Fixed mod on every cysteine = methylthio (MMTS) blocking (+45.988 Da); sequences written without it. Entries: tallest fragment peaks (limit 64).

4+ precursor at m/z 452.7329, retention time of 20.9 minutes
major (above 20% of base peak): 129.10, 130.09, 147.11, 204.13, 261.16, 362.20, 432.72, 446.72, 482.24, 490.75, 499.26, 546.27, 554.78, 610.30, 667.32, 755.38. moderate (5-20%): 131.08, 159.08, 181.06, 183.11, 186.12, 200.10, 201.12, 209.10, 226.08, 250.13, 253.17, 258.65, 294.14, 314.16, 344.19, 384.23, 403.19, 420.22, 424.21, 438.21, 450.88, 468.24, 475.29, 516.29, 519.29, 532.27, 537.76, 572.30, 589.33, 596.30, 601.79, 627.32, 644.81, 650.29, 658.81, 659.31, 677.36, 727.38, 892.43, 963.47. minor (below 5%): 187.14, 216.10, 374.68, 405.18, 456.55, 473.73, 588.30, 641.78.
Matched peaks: y4 (362.20), y3 (261.16), b10^2 (546.27), b9^2 (482.24), y1-18 (129.10), b8^2 (446.72), b11^2 (610.30), b7 (755.38), y2 (204.13), b5 (499.26), y1 (147.11), b12^2 (667.32), y1-17 (130.09), y5 (475.29), b10-17^2 (537.76), b12-17^2 isotope (659.31), b8 (892.43), b6 (627.32), y2-18 (186.12), b12-17^2 (658.81), b8-17^2 (438.21), b9 (963.47), b11-17^2 (601.79), y6 (589.33), a7 (727.38), b5^2 (250.13), b2-17 (253.17), y4-18 (344.19), b4 (384.23), y6-17 (572.30), y3^2 (131.08), internal HA (209.10), internal AQ (200.10), internal TG (159.08), b6^2 (314.16), b9-17^2 (473.73), internal TGG (216.10)
Best hit: LRGGDQQHAQQNLTGGK - 99%
Modified residues: none
Elemental formula: C73H122N28O26
Error: -3.3 ppm
Order not fixed by the main ion series: L1-G4

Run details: The specimen is from Marchantia polymorpha. Digestion enzyme: trypsin. Mass spectrometer Orbitrap Exploris 480, fragmentation HCD.